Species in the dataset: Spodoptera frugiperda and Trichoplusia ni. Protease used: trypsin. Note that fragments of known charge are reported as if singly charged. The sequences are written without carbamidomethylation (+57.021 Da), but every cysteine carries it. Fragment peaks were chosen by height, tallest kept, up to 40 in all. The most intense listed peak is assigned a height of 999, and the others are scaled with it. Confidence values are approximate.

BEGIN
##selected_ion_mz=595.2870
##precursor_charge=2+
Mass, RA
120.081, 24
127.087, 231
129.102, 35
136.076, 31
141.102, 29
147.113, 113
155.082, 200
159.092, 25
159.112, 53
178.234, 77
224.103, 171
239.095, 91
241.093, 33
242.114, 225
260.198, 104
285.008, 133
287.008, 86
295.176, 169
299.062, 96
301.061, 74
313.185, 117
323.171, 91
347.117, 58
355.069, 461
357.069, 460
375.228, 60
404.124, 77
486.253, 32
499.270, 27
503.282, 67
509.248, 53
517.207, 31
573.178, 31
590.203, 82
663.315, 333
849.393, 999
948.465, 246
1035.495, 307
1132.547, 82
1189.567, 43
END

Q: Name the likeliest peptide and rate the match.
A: GPSVWCQDLK (secure, 99%)

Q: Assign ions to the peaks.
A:
  127.087 a2
  129.102 y1-H2O
  147.113 y1
  155.082 b2
  159.092 immonium W
  224.103 b3-H2O
  242.114 b3
  260.198 y2
  323.171 b4-H2O
  347.117 internal WC
  375.228 y3
  404.124 internal CQD
  486.253 y4-NH3
  503.282 y4
  509.248 b5-H2O
  517.207 internal CQDL
  590.203 internal WCQD
  663.315 y5
  849.393 y6
  948.465 y7
  1035.495 y8
  1132.547 y9
  1189.567 precursor